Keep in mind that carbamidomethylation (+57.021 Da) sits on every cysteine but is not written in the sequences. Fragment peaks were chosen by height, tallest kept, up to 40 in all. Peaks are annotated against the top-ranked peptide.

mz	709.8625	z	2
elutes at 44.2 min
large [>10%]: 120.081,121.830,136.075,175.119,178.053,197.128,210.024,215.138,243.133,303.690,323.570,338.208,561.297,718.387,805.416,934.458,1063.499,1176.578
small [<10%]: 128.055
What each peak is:
175.119 → y1
718.387 → y6
805.416 → y7
934.458 → y8
1063.499 → y9
1176.578 → y10
243.133 → b2
338.208 → b3-H2O
215.138 → a2
197.128 → int(PV)
120.081 → imm(F)
Peptide call: ELLEESPVFAER
ID confidence: 0.99
Chemical formula: C63H99N15O22 | Monoisotopic mass: 1417.7089 Da | Precursor mass error: +1.1 ppm | Matched intensity: 78% | Cleavages seen: 6 of 11 | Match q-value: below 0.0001 | From protein: 6-deoxyerythronolide-B synthase (RAM_03175, A0A9R0NRA2) | Location: 2244-2255 | Precursor neutral mass: 1417.710 Da

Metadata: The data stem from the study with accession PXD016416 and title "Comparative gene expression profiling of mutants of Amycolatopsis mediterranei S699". Sample organism: Amycolatopsis mediterranei S699. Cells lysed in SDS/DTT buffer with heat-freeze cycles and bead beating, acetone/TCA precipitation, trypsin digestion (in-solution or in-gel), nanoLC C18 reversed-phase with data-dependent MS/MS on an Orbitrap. Experimental condition: material: cells. Digestion was done with trypsin. Spectra from Q Exactive.